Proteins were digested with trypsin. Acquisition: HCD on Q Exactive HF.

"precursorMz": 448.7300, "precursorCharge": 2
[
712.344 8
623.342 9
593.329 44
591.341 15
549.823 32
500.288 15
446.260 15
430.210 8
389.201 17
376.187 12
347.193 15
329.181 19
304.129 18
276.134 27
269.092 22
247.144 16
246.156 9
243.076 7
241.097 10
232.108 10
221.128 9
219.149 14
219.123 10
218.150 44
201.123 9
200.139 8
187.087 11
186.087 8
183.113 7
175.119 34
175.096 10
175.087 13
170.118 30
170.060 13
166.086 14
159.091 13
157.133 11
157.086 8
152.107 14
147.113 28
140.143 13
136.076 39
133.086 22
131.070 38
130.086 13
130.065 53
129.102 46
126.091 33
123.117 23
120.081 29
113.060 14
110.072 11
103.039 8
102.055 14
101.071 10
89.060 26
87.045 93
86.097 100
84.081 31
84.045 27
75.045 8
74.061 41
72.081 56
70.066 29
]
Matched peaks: 147.113 (y1), 218.150 (y2), 347.193 (y3), 446.260 (y4), 593.329 (y5), 304.129 (b2), 129.102 (y1-H2O), 130.086 (y1-NH3), 200.139 (y2-H2O), 201.123 (y2-NH3), 329.181 (y3-H2O), 389.201 (y6-H2O++), 74.061 (a1), 276.134 (a2), 376.187 (FVE internal), 72.081 (imm. V), 84.045 (imm. E-H2O), 84.081 (imm. K-NH3), 102.055 (imm. E), 120.081 (imm. F), 159.091 (imm. W)
Call: TW(ox)FVEAK 0.75; or something unlisted 0.25
Measured neutral mass: 895.445 Da